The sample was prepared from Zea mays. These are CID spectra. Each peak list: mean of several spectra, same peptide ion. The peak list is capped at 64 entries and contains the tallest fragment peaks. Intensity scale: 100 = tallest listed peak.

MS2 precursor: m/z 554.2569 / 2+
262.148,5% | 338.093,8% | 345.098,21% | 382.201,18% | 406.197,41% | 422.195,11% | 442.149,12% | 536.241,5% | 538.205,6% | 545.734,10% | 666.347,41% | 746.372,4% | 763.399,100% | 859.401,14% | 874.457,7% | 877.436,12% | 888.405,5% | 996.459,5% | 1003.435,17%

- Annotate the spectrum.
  {"262.148": "y2", "345.098": "b3", "382.201": "y7++", "406.197": "y4", "442.149": "b4", "536.241": "y5-NH3", "538.205": "b5-NH3", "545.734": "precursor-NH3++", "666.347": "y6", "746.372": "y7-NH3", "763.399": "y7", "877.436": "y8"}

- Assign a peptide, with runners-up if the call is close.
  {"DDNPLFGSSR": "very high, 99%"}

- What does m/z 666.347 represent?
  Identity of m/z 666.347: y6 - the last 6 residues (LFGSSR), charge 1+.

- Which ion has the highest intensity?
  The signal at m/z 763.399 corresponds to y7, namely the last 7 residues (PLFGSSR), charge 1+.

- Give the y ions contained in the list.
  y2, y4, y6, y7 and y8.

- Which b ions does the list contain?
  b3 and b4.